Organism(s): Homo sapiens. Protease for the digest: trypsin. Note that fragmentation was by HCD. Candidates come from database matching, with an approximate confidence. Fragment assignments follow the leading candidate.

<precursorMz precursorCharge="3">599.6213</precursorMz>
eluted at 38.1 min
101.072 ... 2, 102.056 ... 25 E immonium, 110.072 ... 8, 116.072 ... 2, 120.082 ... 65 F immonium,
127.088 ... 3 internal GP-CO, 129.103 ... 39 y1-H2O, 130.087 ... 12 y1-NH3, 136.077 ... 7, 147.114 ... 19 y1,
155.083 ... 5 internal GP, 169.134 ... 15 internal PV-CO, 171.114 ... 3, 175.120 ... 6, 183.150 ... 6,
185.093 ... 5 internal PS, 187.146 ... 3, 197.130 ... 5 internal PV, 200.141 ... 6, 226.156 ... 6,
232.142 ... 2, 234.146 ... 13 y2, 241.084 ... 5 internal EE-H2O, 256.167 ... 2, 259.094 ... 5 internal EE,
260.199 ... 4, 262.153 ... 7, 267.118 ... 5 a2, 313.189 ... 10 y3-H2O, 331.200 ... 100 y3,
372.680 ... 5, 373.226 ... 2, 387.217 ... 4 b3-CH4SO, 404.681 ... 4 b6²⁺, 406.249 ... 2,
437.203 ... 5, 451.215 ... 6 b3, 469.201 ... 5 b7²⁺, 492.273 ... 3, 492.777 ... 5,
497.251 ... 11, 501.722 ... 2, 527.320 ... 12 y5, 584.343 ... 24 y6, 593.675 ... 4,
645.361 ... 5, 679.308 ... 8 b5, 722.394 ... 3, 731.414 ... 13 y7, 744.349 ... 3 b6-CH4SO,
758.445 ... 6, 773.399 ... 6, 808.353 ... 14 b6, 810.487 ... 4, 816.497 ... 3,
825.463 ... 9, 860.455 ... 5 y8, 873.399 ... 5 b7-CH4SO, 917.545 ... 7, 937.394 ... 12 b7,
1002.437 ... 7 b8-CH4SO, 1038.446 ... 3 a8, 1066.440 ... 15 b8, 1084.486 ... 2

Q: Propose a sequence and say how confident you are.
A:
1. M[Oxidation]FRPMEEEFGPVPSK	90%
2. MFRPM[Oxidation]EEEFGPVPSK	5%
These differ only in where the modification sits.

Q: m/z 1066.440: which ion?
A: The annotation at m/z 1066.440 is b8, which stands for the first 8 residues (MFRPMEEE), charge 1+.

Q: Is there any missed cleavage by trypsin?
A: No.

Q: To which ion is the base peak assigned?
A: For m/z 331.200, the assignment is y3: the last 3 residues (PSK), charge 1+.

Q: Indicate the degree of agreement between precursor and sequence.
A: The error is +8.2 ppm, given a calculated m/z of 599.6164.